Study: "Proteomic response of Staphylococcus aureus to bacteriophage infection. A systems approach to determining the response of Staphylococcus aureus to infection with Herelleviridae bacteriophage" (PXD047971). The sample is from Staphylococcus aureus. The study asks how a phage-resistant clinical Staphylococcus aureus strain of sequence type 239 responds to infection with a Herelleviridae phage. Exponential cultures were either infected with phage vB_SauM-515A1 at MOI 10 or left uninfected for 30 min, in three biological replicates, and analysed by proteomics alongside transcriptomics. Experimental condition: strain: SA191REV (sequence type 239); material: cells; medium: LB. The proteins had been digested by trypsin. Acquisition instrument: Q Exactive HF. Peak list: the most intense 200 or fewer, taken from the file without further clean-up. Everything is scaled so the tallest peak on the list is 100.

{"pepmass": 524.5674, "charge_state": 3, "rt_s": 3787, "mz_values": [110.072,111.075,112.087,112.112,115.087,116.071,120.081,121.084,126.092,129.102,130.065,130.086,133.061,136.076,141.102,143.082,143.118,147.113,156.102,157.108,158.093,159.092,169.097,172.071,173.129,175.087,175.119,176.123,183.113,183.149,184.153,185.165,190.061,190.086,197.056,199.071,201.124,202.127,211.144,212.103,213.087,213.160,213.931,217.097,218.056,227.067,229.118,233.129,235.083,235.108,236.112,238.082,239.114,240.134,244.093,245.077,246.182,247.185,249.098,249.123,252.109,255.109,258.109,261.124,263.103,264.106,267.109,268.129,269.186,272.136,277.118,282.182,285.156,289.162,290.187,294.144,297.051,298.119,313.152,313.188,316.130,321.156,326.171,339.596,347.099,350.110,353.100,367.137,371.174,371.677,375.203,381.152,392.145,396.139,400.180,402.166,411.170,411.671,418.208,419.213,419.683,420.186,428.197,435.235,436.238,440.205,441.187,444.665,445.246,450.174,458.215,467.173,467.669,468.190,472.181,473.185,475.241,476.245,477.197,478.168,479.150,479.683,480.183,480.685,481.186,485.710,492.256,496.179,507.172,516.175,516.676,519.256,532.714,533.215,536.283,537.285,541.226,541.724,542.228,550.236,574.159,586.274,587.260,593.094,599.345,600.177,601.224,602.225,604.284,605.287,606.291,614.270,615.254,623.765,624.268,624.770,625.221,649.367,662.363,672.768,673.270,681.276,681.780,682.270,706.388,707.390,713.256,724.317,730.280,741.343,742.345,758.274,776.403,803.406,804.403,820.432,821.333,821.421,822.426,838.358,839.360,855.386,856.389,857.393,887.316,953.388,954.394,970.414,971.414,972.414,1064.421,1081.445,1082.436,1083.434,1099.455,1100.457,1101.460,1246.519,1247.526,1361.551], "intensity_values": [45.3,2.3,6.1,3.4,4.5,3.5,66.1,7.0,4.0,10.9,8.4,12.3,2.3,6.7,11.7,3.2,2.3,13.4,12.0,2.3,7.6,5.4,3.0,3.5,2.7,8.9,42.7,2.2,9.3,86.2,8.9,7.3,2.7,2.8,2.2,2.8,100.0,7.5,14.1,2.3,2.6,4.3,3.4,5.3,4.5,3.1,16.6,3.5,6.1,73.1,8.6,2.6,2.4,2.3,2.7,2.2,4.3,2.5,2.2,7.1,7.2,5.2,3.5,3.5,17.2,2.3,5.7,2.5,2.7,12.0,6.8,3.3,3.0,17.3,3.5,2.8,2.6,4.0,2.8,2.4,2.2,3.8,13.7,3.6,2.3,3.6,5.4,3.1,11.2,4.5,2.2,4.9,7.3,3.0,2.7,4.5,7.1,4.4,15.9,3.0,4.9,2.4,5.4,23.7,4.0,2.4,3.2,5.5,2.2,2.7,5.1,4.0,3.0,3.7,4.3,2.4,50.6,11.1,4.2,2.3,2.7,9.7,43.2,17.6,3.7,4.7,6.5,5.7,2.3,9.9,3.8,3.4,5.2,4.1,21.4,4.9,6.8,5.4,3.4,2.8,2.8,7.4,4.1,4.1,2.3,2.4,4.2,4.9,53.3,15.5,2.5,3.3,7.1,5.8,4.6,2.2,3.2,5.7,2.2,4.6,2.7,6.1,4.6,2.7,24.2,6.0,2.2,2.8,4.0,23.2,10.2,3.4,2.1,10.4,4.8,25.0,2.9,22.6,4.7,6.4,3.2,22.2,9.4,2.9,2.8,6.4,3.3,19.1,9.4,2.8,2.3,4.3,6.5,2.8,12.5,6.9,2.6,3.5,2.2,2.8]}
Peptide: PIDFEDNHEWNR - 99%
Modified residues: none
Precursor mass error: +0.2 ppm
Intensity explained: 62%
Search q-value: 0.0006
Observed mass: 1570.680 Da
Fragment assignments: ID-CO internal = 201.124, a2 = 183.149, DF-CO internal = 235.108, imm. F = 120.081, y4 = 604.284, y3 = 475.241, imm. H = 110.072, y1 = 175.119, y5 = 741.343, y6 = 855.386, y7 = 970.414, y2 = 289.162, DF internal = 263.103, ID internal = 229.118, y4 isotope = 605.287, b2 = 211.144, b3 = 326.171, y8 = 1099.455, y2-NH3 = 272.136, y5^2+ = 371.174, y3 isotope = 476.245, y5 isotope = 742.345, y6 isotope = 856.389, y7 isotope = 971.414, a2 isotope = 184.153, DF-CO internal isotope = 236.112, y1-NH3 = 158.093, ID-CO internal isotope = 202.127, y4-H2O = 586.274, DFE internal = 392.145, NH internal = 252.109, FE-CO internal = 249.123, y9-NH3^2+ = 615.254, imm. F isotope = 121.084, y8 isotope = 1100.457, y8-H2O^2+ = 541.226, FE internal = 277.118, y8-NH3 = 1082.436, y7-NH3 = 953.388, y6-NH3 = 838.358, imm. R-NH3 = 112.087, y10^2+ = 681.276, y9^2+ = 623.765, HE internal = 267.109, EDNH internal = 496.179, y8-H2O^2+ isotope = 541.724, imm. W = 159.092, y6^2+ = 428.197, y3-NH3 = 458.215, y6-NH3^2+ = 419.683, NHE internal = 381.152, y7^2+ = 485.710, y9^2+ isotope = 624.268, y10^2+ isotope = 681.780, y10-NH3^2+ = 672.768, y5^2+ isotope = 371.677, y8-H2O = 1081.445, y7-NH3^2+ = 477.197, y4-NH3 = 587.260, EW-H2O internal = 298.119, y9 = 1246.519, y8-H2O^2+ 2nd isotope = 542.228, y7-NH3 isotope = 954.394, y6-NH3 isotope = 839.360, DNH internal = 367.137, ED-H2O internal = 227.067, y6 2nd isotope = 857.393, y5-NH3 = 724.317, y8-NH3 isotope = 1083.434, y7 2nd isotope = 972.414, y10 = 1361.551, y8^2+ = 550.236, y10-NH3^2+ isotope = 673.270, y8 2nd isotope = 1101.460, y4 2nd isotope = 606.291, HE-CO internal = 239.114, y6-NH3^2+ isotope = 420.186, imm. H isotope = 111.075, DF internal isotope = 264.106, DFED internal = 507.172, y1-H2O = 157.108, y9 isotope = 1247.526, y9^2+ 2nd isotope = 624.770, ED internal = 245.077, EW internal = 316.130, y1 isotope = 176.123, HE-H2O internal = 249.098